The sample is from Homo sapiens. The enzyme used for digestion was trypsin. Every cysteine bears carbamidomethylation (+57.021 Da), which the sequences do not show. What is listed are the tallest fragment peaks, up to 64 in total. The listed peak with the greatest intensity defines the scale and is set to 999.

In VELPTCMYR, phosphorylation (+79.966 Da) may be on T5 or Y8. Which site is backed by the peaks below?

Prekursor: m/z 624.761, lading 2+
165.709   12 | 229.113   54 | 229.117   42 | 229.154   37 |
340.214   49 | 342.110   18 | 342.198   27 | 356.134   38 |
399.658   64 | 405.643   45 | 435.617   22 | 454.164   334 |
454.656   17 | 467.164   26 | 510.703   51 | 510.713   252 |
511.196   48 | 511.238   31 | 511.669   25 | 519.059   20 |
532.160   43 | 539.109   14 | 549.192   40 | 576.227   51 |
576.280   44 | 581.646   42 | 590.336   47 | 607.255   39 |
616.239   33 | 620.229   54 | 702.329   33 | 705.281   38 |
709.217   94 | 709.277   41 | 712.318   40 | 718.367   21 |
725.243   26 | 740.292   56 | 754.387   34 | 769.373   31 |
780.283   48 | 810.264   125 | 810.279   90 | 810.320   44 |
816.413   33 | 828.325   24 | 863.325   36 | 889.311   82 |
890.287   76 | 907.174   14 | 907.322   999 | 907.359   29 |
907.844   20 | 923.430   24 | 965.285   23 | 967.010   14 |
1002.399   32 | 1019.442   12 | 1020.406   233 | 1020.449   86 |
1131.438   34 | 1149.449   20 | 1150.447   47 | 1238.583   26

The modified residue is Y8: VELPTCMY[+79.9663]R. y(3)+ at 549.192 and y(4)+ at 709.217 will fit Y8 but will not fit T5.

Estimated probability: 0.99
Assigned peaks: 549.19 = y(3)+, 709.22 = y(4)+, 810.26 = y(5)+, 405.64 = y(5)++, 907.32 = y(6)+, 454.16 = y(6)++, 1020.41 = y(7)+, 510.70 = y(7)++, 1149.45 = y(8)+, 229.12 = b(2)+, 342.20 = b(3)+, 532.16 = y(3)-NH3+, 889.31 = y(6)-H2O+, 890.29 = y(6)-NH3+, 1002.40 = y(7)-H2O+, 1131.44 = y(8)-H2O+, 616.24 = p-NH3++